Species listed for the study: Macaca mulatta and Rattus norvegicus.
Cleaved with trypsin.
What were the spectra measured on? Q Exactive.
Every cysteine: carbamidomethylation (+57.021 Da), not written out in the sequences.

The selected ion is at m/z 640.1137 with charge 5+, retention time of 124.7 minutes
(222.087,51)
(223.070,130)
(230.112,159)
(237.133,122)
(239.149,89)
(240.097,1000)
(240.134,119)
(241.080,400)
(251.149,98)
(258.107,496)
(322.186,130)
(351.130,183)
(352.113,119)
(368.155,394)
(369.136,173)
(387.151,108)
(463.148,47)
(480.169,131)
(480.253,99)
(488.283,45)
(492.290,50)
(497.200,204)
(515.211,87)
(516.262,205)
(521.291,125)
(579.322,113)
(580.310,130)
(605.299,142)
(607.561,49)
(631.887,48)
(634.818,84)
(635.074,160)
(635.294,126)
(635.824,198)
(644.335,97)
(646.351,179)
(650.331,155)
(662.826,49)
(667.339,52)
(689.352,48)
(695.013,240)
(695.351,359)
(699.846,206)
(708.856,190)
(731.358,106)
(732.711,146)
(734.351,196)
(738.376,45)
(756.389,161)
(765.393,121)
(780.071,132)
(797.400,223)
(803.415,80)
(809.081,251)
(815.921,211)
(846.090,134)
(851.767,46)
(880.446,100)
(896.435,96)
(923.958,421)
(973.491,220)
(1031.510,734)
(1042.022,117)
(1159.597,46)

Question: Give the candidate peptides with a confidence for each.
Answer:
  EQQEEQSAAIHVSETLEQKPHFESSTVK 0.99

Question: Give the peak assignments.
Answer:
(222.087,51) [?]
(223.070,130) [?]
(230.112,159) [a2+]
(237.133,122) [int(HV)]
(239.149,89) [?]
(240.097,1000) [b2-H2O+]
(240.134,119) [?]
(241.080,400) [b2-NH3+]
(251.149,98) [int(IH)]
(258.107,496) [b2+]
(322.186,130) [int(AIH)]
(351.130,183) [?]
(352.113,119) [?]
(368.155,394) [b3-H2O+]
(369.136,173) [b3-NH3+]
(387.151,108) [int(QEE)]
(463.148,47) [?]
(480.169,131) [?]
(480.253,99) [?]
(488.283,45) [?]
(492.290,50) [?]
(497.200,204) [b4-H2O+]
(515.211,87) [b4+]
(516.262,205) [y9++]
(521.291,125) [y5+]
(579.322,113) [?]
(580.310,130) [y10++]
(605.299,142) [?]
(607.561,49) [?]
(631.887,48) [?]
(634.818,84) [?]
(635.074,160) [?]
(635.294,126) [?]
(635.824,198) [y11-NH3++]
(644.335,97) [y11++]
(646.351,179) [?]
(650.331,155) [y6+]
(662.826,49) [?]
(667.339,52) [?]
(689.352,48) [?]
(695.013,240) [y18+++]
(695.351,359) [y18+++ 13C]
(699.846,206) [y12-H2O++]
(708.856,190) [y12++]
(731.358,106) [?]
(732.711,146) [y19+++]
(734.351,196) [?]
(738.376,45) [?]
(756.389,161) [y20+++]
(765.393,121) [y13++]
(780.071,132) [y21+++]
(797.400,223) [y7+]
(803.415,80) [?]
(809.081,251) [y22+++]
(815.921,211) [y14++]
(846.090,134) [?]
(851.767,46) [y23+++]
(880.446,100) [y15++]
(896.435,96) [?]
(923.958,421) [y16++]
(973.491,220) [y17++]
(1031.510,734) [y9+]
(1042.022,117) [y18++]
(1159.597,46) [y10+]